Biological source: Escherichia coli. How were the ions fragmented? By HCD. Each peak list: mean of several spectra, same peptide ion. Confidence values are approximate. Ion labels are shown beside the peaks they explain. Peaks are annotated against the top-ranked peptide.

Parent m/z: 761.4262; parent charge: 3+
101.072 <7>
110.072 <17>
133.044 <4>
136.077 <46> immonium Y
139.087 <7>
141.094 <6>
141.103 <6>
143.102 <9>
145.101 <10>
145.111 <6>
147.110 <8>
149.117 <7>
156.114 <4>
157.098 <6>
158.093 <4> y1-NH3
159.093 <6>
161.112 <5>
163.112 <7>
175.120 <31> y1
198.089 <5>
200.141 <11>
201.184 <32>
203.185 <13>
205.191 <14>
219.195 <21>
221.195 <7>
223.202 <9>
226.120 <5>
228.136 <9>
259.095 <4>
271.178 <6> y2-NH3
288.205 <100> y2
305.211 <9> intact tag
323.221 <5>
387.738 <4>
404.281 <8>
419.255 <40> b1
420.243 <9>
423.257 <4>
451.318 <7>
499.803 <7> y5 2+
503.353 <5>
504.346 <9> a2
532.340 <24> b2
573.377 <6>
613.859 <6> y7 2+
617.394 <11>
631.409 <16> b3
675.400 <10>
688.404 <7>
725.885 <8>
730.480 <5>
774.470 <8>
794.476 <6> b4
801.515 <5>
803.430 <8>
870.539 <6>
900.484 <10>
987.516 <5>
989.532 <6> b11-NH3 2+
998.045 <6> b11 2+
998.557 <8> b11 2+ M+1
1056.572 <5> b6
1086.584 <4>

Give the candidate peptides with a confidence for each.
(itraq8)-NIVYFDLDK(itraq8)YDIR (confidence 99%)

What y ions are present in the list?
y1, y2, y5 and y7.

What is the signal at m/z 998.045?
m/z: 998.045 | Ion: b11 2+ | Description: the first 11 residues (NIVYFDLDKYD), charge 2+

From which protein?
Peptidoglycan-associated lipoprotein (pal, P0A912), residues 69 to 81.

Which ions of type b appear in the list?
b1, b2, b3, b4, b6 and b11.